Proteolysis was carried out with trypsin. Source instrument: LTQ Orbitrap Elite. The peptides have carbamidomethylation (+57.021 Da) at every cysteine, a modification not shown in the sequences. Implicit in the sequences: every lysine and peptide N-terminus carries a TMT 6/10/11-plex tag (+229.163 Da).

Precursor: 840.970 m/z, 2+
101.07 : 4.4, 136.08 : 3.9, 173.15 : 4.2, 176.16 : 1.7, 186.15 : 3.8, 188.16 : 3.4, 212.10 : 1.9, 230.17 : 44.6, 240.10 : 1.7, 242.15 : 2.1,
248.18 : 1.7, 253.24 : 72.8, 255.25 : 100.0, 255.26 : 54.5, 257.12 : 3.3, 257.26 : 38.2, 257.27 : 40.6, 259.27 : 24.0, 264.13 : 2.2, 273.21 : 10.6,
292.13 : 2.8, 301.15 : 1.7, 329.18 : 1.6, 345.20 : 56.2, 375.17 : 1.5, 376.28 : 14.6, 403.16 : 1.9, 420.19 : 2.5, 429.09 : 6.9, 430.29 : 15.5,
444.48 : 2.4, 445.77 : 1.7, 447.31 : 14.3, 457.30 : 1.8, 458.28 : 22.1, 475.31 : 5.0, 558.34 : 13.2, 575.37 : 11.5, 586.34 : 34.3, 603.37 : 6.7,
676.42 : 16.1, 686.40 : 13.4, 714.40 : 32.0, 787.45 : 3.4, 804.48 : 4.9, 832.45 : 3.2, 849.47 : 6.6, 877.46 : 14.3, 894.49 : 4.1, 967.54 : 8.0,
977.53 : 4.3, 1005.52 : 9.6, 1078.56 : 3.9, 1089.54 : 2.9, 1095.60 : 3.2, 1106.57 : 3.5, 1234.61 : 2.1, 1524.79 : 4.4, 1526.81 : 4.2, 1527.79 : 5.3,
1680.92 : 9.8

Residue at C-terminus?
Lysine [K].

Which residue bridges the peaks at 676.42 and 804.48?
Subtraction gives 128.06, which matches the residue mass of glutamine (Q) (128.06).

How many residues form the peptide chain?
A total of 10 residues.

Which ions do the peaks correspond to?
  376.28 y1
  447.31 y2
  575.37 y3
  676.42 y4
  804.48 y5
  967.54 y6
  1095.60 y7
  345.20 b1
  458.28 b2
  586.34 b3
  714.40 b4
  877.46 b5
  1005.52 b6
  1106.57 b7
  787.45 y5-NH3
  1078.56 y7-NH3
  1089.54 b7-NH3
  430.29 a2
  558.34 a3
  686.40 a4
  849.47 a5
  977.53 a6
  832.45 precursor-NH3++
  1680.92 precursor
  301.15 int TQA
  420.19 int QQY
  101.07 Imm-Q
  136.08 Imm-Y
  230.17 tag ion

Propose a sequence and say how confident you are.
#1 DLQQYQTQAK (99%)

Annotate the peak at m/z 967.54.
At m/z 967.54 the ion is y6, which denotes the last 6 residues (YQTQAK), charge 1+.